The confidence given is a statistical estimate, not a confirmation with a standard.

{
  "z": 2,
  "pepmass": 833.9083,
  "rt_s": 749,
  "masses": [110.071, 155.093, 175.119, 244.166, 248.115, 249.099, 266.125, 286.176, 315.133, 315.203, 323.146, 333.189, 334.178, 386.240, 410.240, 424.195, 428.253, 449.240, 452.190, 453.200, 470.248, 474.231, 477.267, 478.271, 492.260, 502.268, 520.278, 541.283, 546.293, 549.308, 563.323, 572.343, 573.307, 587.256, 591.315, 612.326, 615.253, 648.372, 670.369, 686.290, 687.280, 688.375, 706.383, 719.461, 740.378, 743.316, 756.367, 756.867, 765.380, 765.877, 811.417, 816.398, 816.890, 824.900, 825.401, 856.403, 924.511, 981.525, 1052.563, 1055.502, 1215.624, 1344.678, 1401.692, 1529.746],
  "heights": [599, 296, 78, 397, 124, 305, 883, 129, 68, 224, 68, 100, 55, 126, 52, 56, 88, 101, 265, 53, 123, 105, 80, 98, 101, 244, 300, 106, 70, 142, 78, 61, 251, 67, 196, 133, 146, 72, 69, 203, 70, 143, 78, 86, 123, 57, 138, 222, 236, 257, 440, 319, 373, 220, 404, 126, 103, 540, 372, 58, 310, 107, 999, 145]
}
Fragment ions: 1401.69 y14, 266.13 b2, 110.07 immonium H, 981.53 y10, 811.42 y8, 825.40 precursor-NH3++, 1052.56 y11, 1215.62 y12, 249.10 b2-NH3, 452.19 b4, 765.88 y15++ 13C, 765.38 y15++, 756.87 y15-NH3++, 824.90 precursor-H2O++, 686.29 b6, 615.25 b5, 1529.75 y15, 756.37 y15-H2O++, 612.33 y6, 856.40 b8, 248.12 b2-H2O, 740.38 y7, 470.25 y4, 1344.68 y13, 541.28 y5, 924.51 y9, 333.19 y3, 175.12 y1, 315.13 QGE internal, 323.15 b3, 587.26 a5, 1055.50 b10, 743.32 b7, 424.20 a4
First choice: HQGEYAGIAQAAHSAR (0.99)
Theoretical neutral mass: 1665.7972 Da | Precursor error: +2.9 ppm | Intensity explained: 65% | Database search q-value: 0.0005 | Neutral mass: 1665.802 Da | Peptide ends: one end was not made by the enzyme | Residues the ladder does not order: S14-A15

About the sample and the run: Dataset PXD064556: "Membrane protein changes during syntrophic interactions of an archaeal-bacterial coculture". Species listed for the study: Nitratidesulfovibrio vulgaris str. Hildenborough and Methanococcus maripaludis S2. Sample details: treatment: monoculture; material: whole cells; medium: CCMA medium, anaerobic, 37 °C; time: stationary phase. Digest: trypsin. Tandem mass spectra were obtained on Orbitrap Exploris 480 by means of HCD fragmentation.